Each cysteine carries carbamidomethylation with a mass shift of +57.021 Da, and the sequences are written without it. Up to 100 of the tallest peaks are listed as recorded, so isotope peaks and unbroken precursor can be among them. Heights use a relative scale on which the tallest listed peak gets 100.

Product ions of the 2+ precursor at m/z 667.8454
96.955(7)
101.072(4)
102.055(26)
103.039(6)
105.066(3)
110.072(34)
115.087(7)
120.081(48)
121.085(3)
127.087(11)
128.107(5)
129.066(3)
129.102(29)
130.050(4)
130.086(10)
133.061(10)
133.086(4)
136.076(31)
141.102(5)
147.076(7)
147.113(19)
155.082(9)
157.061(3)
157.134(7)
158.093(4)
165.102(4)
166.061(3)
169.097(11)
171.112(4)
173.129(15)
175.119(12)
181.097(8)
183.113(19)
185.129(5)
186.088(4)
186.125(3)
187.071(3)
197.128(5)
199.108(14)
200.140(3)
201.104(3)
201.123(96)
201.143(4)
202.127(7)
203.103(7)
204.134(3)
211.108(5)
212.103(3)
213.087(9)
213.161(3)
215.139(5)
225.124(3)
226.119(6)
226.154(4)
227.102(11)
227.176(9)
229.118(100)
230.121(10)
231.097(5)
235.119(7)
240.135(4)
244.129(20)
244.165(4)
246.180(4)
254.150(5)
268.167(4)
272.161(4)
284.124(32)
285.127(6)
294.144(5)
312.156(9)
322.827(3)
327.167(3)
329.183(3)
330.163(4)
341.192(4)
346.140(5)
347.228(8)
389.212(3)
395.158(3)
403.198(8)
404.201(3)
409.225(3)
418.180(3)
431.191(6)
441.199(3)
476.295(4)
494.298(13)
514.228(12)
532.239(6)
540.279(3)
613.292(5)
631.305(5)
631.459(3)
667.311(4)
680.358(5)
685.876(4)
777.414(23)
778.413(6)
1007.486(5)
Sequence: VEVTEPADFTVK
Match confidence: high, 99%
Calculated monoisotopic mass: 1333.6765 Da; Precursor error: -0.2 ppm; Bond coverage: 7 of 11; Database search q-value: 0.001; Neutral mass: 1333.676 Da
Interpreted peaks: [(102.055, "Imm-E"), (120.081, "Imm-F"), (121.085, "Imm-F M+1"), (129.102, "y1-H2O"), (130.086, "y1-NH3"), (147.113, "y1"), (201.123, "a2"), (202.127, "a2 M+1"), (211.108, "b2-H2O"), (229.118, "b2"), (230.121, "b2 M+1"), (246.180, "y2"), (284.124, "PAD internal"), (285.127, "PAD internal M+1"), (312.156, "EVT-H2O internal"), (330.163, "EVT internal"), (347.228, "y3"), (389.212, "y7++"), (431.191, "PADF internal"), (494.298, "y4"), (532.239, "PADFT internal"), (631.305, "PADFTV internal"), (680.358, "y6"), (777.414, "y7"), (778.413, "y7 M+1")]

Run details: Digestion protease: trypsin. Note that fragmentation was by HCD.